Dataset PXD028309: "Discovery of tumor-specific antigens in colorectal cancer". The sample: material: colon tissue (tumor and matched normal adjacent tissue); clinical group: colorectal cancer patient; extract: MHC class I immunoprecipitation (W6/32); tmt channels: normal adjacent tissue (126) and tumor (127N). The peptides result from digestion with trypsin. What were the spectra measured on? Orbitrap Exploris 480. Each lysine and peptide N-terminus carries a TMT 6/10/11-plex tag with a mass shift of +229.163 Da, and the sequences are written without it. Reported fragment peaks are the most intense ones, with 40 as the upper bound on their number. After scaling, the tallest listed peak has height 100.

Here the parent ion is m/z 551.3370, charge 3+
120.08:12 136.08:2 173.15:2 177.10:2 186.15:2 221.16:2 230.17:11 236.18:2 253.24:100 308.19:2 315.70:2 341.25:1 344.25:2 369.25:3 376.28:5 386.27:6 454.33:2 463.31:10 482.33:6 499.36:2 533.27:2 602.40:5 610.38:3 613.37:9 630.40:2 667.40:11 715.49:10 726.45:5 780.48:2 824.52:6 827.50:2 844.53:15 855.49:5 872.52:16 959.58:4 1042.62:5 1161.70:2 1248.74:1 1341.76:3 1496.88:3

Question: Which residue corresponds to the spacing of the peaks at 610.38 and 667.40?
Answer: The match is glycine (G): gap 57.02, residue mass 57.02.

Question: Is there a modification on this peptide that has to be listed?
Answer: No reportable modification.

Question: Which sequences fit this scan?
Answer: RLMLELGFSK (confident)

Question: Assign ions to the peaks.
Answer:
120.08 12 imm(F)
136.08 2 ?
173.15 2 ?
177.10 2 ?
186.15 2 ?
221.16 2 ?
230.17 11 intact tag
236.18 2 ?
253.24 100 ?
308.19 2 ?
315.70 2 b_3(2+)
341.25 1 ?
344.25 2 ?
369.25 3 ?
376.28 5 y_1
386.27 6 b_1
454.33 2 ?
463.31 10 y_2
482.33 6 b_2-NH3
499.36 2 b_2
533.27 2 ?
602.40 5 a_3
610.38 3 y_3
613.37 9 b_3-NH3
630.40 2 b_3
667.40 11 y_4
715.49 10 ?
726.45 5 b_4-NH3
780.48 2 y_5
824.52 6 ?
827.50 2 ?
844.53 15 a_5
855.49 5 b_5-NH3
872.52 16 b_5
959.58 4 ?
1042.62 5 b_7
1161.70 2 ?
1248.74 1 ?
1341.76 3 ?
1496.88 3 ?

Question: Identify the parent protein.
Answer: Ribonucleoside-diphosphate reductase subunit M2 (RRM2, P31350), residues 330 to 339.

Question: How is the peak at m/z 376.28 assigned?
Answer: The peak at m/z 376.28 belongs to y_1, i.e. the last residue (K), charge 1+.

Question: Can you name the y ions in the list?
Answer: y1, y2, y3, y4 and y5.